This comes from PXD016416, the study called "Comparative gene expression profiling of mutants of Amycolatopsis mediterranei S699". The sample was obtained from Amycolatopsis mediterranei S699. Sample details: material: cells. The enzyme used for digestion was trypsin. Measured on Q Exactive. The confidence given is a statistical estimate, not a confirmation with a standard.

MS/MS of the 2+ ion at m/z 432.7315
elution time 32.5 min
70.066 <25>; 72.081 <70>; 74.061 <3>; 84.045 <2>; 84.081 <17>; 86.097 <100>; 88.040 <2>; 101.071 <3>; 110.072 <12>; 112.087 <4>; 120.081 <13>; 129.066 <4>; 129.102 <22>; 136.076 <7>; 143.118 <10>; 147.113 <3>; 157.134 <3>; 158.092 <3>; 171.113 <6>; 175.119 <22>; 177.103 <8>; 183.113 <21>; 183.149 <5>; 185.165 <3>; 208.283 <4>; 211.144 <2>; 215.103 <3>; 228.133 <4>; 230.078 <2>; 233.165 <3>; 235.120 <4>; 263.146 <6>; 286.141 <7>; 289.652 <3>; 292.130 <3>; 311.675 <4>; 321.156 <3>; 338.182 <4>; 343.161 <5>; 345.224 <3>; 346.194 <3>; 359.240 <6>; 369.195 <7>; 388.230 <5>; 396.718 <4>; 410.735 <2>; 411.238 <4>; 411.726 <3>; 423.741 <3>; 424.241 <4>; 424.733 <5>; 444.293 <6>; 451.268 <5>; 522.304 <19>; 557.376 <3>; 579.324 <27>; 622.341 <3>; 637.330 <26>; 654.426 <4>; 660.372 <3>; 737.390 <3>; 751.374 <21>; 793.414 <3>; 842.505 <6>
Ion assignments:
y1+ 175.12
y2+ 338.18
y3+ 451.27
y4+ 522.30
y5+ 637.33
y7+ 793.41
b2+ 129.07
b3+ 228.13
b4+ 343.16
y1-NH3+ 158.09
y2-NH3+ 321.16
a2+ 101.07
int VD 215.10
int VDA 286.14
imm V 72.08
imm L/I 86.10
imm D 88.04
imm R-NH3 112.09
imm Y 136.08
What it could be:
1. AGVDALYR	0.98
PTMs: none
Precursor mass error: -1.9 ppm
Intensity explained: 49%
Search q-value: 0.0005
Protein match: Glutathione hydrolase proenzyme (RAM_14045, A0A9R0NV79)
Location: 231-238
Protein's organism: Amycolatopsis mediterranei
Observed mass: 863.448 Da
Order not fixed by the main ion series: none